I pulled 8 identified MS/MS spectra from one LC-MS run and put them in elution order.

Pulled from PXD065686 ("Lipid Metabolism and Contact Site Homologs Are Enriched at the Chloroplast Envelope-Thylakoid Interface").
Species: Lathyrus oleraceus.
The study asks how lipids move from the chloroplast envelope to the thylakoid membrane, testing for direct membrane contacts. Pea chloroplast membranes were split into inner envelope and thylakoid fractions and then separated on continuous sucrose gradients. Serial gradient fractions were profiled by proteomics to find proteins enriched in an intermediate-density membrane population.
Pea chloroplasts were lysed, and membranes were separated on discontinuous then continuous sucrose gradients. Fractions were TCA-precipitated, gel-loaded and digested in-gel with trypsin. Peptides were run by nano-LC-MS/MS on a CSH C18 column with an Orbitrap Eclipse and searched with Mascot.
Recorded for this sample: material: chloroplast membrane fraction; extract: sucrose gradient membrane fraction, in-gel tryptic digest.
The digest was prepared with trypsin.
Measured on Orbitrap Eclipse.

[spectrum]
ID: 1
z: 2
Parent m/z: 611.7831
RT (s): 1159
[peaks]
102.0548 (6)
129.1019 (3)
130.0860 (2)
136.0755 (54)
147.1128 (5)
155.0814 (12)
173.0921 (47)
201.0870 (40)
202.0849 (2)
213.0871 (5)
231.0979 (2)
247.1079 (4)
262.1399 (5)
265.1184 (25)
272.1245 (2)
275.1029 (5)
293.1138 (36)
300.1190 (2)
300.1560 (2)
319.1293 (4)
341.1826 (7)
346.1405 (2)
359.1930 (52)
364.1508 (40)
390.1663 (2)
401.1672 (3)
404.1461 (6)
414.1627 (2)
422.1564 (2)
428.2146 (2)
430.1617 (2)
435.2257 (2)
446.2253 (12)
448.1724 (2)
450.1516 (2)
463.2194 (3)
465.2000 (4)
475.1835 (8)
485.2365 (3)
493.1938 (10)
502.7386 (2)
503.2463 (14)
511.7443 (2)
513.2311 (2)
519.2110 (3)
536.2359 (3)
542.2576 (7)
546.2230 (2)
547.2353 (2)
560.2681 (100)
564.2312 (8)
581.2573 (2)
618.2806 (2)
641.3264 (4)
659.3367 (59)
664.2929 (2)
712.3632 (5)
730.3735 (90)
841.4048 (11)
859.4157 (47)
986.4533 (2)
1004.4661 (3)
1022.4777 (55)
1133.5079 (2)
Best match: AEYEAVGGSPDK (very high)
Modified residues: none | Elemental formula: C52H79N13O21 | Calculated monoisotopic mass: 1221.5513 Da | Order taken from the database: A1-E2
Fragment matches: imm(E) (102.0548); y(1)-H2O (129.1019); y(1)-NH3 (130.0860); imm(Y) (136.0755); y(1) (147.1128); a(2) (173.0921); b(2) (201.0870); internal-PD (213.0871); y(2) (262.1399); internal-EY-CO (265.1184); y(6)-NH3(2+) (272.1245); internal-EY-H2O (275.1029); internal-EY (293.1138); internal-SPD (300.1190); internal-EAV (300.1560); y(3)-H2O (341.1826); b(3)-H2O (346.1405); y(3) (359.1930); b(3) (364.1508); internal-EYE-H2O (404.1461); internal-EYE (422.1564); y(4)-H2O (428.2146); y(4) (446.2253); internal-YEAV (463.2194); a(4) (465.2000); b(4)-H2O (475.1835); y(5)-H2O (485.2365); b(4) (493.1938); y(10)-H2O(2+) (502.7386); y(5) (503.2463); y(10)(2+) (511.7443); a(5) (536.2359); y(6)-H2O (542.2576); b(5)-H2O (546.2230); y(6) (560.2681); b(5) (564.2312); y(7)-H2O (641.3264); y(7) (659.3367); y(8)-H2O (712.3632); y(8) (730.3735); y(9)-H2O (841.4048); y(9) (859.4157); y(10)-H2O (1004.4661); y(10) (1022.4777); y(11)-H2O (1133.5079)

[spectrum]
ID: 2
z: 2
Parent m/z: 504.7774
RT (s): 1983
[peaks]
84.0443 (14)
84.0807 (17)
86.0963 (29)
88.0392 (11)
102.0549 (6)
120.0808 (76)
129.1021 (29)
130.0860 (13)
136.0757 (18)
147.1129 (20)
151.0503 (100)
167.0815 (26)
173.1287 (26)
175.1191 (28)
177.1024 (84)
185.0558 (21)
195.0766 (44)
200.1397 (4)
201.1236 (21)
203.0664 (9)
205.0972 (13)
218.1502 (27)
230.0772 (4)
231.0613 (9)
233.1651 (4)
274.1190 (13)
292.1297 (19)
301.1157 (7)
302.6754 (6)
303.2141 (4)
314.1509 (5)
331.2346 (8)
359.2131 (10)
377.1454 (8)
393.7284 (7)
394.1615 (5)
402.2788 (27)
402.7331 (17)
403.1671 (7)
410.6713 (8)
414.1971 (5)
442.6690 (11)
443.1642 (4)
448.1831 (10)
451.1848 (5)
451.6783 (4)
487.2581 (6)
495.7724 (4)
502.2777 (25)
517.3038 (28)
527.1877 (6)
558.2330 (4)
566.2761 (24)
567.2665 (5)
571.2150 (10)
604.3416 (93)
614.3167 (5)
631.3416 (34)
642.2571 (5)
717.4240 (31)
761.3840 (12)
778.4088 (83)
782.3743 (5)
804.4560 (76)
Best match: GFSISDVKR (very high)
Modified residues: none | Elemental formula: C44H73N13O14 | Calculated monoisotopic mass: 1007.5400 Da | Order taken from the database: G1-F2
Fragment matches: imm(K-NH3) (84.0807); imm(L/I) (86.0963); imm(D) (88.0392); imm(F) (120.0808); internal-SI-CO (173.1287); y(1) (175.1191); a(2) (177.1024); internal-SD-H2O (185.0558); internal-SI (201.1236); internal-SD (203.0664); b(2) (205.0972); b(3)-H2O (274.1190); b(3) (292.1297); y(5)(2+) (302.6754); y(2) (303.2141); y(6)(2+) (359.2131); y(7)-H2O(2+) (393.7284); y(3) (402.2788); y(7)(2+) (402.7331); precursor-H2O(2+) (495.7724); y(4) (517.3038); y(5) (604.3416); y(6) (717.4240); y(7) (804.4560)

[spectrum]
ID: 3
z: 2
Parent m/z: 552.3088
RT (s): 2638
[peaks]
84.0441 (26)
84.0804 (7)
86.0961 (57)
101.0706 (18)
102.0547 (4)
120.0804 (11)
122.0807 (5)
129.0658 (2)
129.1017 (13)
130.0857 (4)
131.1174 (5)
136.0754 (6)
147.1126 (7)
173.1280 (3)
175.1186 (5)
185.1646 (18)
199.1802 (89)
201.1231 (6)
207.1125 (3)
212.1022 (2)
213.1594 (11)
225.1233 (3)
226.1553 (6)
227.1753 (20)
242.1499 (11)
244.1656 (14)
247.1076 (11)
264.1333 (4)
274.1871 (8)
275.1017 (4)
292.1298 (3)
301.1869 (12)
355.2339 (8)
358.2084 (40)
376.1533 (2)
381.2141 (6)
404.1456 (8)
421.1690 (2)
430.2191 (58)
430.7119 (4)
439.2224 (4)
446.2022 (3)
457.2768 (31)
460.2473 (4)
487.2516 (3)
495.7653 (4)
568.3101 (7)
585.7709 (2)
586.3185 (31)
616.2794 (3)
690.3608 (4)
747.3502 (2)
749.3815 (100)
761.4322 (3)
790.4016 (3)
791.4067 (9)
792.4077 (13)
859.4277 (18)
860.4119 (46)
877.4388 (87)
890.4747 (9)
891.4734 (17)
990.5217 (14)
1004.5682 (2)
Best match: LLQYEVGGPK (very high)
Modified residues: none | Elemental formula: C51H82N12O15 | Calculated monoisotopic mass: 1102.6023 Da | Order taken from the database: none
Fragment matches: imm(E-H2O) (84.0441); imm(K-NH3) (84.0804); imm(L/I) (86.0961); imm(Q) (101.0706); imm(E) (102.0547); y(1)-H2O (129.1017); y(1)-NH3 (130.0857); imm(Y) (136.0754); y(1) (147.1126); a(2) (199.1802); internal-GGP (212.1022); y(2)-H2O (226.1553); b(2) (227.1753); internal-LQ (242.1499); y(2) (244.1656); internal-QY-CO (264.1333); internal-QY (292.1298); y(3) (301.1869); b(3) (355.2339); y(4) (358.2084); internal-QYE (421.1690); y(8)-H2O(2+) (430.2191); y(8)-NH3(2+) (430.7119); y(8)(2+) (439.2224); y(5) (457.2768); y(9)-NH3(2+) (487.2516); y(9)(2+) (495.7653); y(6)-H2O (568.3101); y(6) (586.3185); y(7) (749.3815); y(8)-H2O (859.4277); y(8)-NH3 (860.4119); y(8) (877.4388); y(9) (990.5217)

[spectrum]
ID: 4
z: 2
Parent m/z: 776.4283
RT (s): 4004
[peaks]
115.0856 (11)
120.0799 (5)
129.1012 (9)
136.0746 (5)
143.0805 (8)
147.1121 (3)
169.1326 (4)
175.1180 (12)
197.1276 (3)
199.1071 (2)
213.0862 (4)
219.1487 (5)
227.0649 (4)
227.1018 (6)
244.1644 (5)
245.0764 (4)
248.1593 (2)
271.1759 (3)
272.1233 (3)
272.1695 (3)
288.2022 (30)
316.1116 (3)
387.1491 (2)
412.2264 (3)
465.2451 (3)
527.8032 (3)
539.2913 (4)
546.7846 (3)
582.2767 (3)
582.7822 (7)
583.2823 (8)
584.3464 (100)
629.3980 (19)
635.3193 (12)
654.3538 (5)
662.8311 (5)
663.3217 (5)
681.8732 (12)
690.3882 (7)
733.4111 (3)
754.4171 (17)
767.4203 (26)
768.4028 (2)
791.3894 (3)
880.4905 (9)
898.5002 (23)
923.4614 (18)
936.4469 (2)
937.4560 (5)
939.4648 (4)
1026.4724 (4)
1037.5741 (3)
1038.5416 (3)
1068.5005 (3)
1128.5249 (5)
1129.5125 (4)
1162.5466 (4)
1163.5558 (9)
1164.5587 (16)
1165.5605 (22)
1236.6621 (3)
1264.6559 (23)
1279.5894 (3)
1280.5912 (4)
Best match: ATPDIRPGDIVEIR (very high)
Modified residues: none | Elemental formula: C67H114N20O22 | Calculated monoisotopic mass: 1550.8417 Da | Order taken from the database: A1-T2, P3-D4, P7-D9, I10-E12
Fragment matches: y(1) (175.1180); internal-TP (199.1071); internal-PD (213.0862); y(2)-NH3 (271.1759); y(2) (288.2022); y(9)(2+) (527.8032); y(10)(2+) (584.3464); y(5) (629.3980); b(6) (654.3538); y(12)-NH3(2+) (681.8732); y(12)(2+) (690.3882); b(7)-H2O (733.4111); precursor-H2O(2+) (767.4203); y(8)-H2O (880.4905); y(8) (898.5002); b(9) (923.4614); y(9)-NH3 (1037.5741); a(12) (1236.6621); b(12) (1264.6559)

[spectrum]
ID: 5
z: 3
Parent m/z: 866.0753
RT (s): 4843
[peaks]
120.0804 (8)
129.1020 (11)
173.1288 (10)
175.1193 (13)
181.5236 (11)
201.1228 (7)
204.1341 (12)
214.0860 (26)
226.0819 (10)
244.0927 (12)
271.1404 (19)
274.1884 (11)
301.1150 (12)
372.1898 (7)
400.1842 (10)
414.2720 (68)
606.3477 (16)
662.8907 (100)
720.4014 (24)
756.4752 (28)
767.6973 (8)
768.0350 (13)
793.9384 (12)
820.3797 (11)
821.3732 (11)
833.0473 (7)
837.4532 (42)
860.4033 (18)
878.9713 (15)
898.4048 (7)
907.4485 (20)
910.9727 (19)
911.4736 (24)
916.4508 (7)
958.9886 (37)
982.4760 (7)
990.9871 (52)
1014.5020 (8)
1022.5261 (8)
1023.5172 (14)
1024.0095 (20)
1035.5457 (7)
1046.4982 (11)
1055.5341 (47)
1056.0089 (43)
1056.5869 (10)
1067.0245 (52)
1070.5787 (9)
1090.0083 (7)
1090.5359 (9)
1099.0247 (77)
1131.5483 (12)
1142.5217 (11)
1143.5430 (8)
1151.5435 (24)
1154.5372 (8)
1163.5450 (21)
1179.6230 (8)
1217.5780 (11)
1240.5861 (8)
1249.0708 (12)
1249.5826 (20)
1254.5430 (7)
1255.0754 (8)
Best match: VGNESEC(cam)M(ox)SFDLRPSDAINIAVR (very high)
Modified residues: carbamidomethylation on C7 and oxidation on M8 | Elemental formula: C107H174N32O39S2 | Calculated monoisotopic mass: 2595.2057 Da | Order taken from the database: G2-N3, S5-E6, R13-D16, A17-A21
Fragment matches: imm(F) (120.0804); a(2) (129.1020); y(1) (175.1193); internal-NE-H2O (226.0819); internal-NE (244.0927); b(3) (271.1404); y(2) (274.1884); internal-GNE (301.1150); a(4) (372.1898); b(4) (400.1842); y(11)(2+) (606.3477); y(12)(2+) (662.8907); y(13)(2+) (720.4014); y(7) (756.4752); y(14)(2+) (793.9384); y(15)(2+) (837.4532); precursor-NH3(3+) (860.4033); y(16)-CH4SO(2+) (878.9713); y(16)(2+) (910.9727); y(16)(2+) isotope (911.4736); y(17)-CH4SO(2+) (958.9886); y(17)-NH3(2+) (982.4760); y(17)(2+) (990.9871); y(18)-H2O(2+) (1046.4982); y(19)-CH4SO(2+) (1067.0245); y(19)(2+) (1099.0247); y(20)-CH4SO(2+) (1131.5483); y(20)-H2O(2+) (1154.5372); y(20)(2+) (1163.5450); y(22)(2+) (1249.0708); y(22)(2+) isotope (1249.5826)

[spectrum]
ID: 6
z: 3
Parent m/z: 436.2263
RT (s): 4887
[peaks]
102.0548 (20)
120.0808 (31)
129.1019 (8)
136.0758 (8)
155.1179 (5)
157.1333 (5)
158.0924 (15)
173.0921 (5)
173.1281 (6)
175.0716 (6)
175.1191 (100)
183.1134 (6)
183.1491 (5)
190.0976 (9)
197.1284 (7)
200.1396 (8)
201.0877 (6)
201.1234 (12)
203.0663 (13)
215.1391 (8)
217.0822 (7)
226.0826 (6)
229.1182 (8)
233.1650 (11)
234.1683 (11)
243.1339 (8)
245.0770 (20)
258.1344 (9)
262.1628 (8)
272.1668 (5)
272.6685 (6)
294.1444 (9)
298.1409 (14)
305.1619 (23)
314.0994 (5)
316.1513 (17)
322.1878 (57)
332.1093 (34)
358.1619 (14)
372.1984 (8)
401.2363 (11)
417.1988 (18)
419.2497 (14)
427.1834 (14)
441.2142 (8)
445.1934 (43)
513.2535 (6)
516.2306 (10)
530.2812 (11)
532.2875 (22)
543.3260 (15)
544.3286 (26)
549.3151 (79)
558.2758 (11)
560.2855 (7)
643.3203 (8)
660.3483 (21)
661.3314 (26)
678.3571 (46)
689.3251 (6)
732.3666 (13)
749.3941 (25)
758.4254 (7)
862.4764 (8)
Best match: LSDELAENLFR (very high)
Modified residues: none | Elemental formula: C57H91N15O20 | Calculated monoisotopic mass: 1305.6565 Da | Order taken from the database: L1-S2, N8-L9
Fragment matches: imm(E) (102.0548); imm(F) (120.0808); y(1)-NH3 (158.0924); internal-AE-CO (173.0921); a(2) (173.1281); internal-SD-CO (175.0716); y(1) (175.1191); b(2)-H2O (183.1134); internal-AE (201.0877); b(2) (201.1234); internal-SD (203.0663); internal-EL-CO (215.1391); internal-DE-CO (217.0822); internal-EL (243.1339); internal-DE (245.0770); b(3)-H2O (298.1409); y(2)-NH3 (305.1619); internal-SDE-H2O (314.0994); b(3) (316.1513); y(2) (322.1878); internal-SDE (332.1093); internal-DEL (358.1619); a(4) (417.1988); b(4)-H2O (427.1834); b(4) (445.1934); a(5) (530.2812); y(4)-NH3 (532.2875); y(4) (549.3151); b(5) (558.2758); y(5)-H2O (660.3483); y(5)-NH3 (661.3314); y(5) (678.3571); y(6)-NH3 (732.3666); y(6) (749.3941); y(7) (862.4764)

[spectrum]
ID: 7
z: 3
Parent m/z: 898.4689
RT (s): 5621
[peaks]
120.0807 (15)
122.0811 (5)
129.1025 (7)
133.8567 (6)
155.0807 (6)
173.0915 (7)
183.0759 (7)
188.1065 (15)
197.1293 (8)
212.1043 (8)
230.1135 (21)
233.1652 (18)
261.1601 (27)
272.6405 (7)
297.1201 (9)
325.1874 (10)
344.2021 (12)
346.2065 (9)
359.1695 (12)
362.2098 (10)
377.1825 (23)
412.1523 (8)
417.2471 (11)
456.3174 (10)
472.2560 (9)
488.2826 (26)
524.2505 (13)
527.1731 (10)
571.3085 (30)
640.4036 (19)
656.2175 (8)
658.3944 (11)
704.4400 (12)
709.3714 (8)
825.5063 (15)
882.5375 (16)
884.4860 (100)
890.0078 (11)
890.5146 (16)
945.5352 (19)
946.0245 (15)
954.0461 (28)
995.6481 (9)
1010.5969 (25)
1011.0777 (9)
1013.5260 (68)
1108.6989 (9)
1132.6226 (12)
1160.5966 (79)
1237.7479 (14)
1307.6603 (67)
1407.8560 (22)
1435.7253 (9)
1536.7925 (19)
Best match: EANDDEIQELEGIELLNKPSPVLK (high)
Modified residues: none | Elemental formula: C117H193N29O43 | Calculated monoisotopic mass: 2692.3807 Da | Order taken from the database: E1-D4, D5-E6, L10-E11, G12-I13, N17-K18, P19-S20, P21-K24
Fragment matches: y(1)-H2O (129.1025); a(2) (173.0915); b(2)-H2O (183.0759); b(3)-H2O (297.1201); b(4)-H2O (412.1523); y(4) (456.3174); b(5)-H2O (527.1731); y(6) (640.4036); b(6)-H2O (656.2175); y(13)(2+) (704.4400); y(15)(2+) (825.5063); y(8) (882.5375); y(16)(2+) (890.0078); y(16)(2+) isotope (890.5146); y(17)-NH3(2+) (945.5352); y(17)(2+) (954.0461); y(18)(2+) (1010.5969); y(10) (1108.6989); y(20)(2+) (1132.6226); y(11) (1237.7479); y(13) (1407.8560)

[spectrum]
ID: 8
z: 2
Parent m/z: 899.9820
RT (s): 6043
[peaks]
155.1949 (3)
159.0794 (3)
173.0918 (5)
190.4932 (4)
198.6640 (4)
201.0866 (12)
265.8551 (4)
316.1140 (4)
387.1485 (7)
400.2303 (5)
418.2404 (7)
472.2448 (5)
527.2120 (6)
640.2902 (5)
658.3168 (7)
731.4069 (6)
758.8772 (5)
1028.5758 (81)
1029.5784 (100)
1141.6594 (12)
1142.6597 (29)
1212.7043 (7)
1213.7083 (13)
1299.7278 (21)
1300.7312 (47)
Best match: AEEGISALPSILAESVGR (high)
Modified residues: none | Elemental formula: C77H131N21O28 | Calculated monoisotopic mass: 1797.9472 Da | Order taken from the database: A1-E2, E3-G4, P9-I11, L12-E14, S15-R18
Fragment matches: a(2) (173.0918); b(2) (201.0866); internal-EEG (316.1140); b(4) (387.1485); y(4)-H2O (400.2303); y(4) (418.2404); b(7)-H2O (640.2902); b(7) (658.3168); y(7) (731.4069); y(10) (1028.5758); y(10) isotope (1029.5784); y(11) (1141.6594); y(12) (1212.7043); y(13) (1299.7278)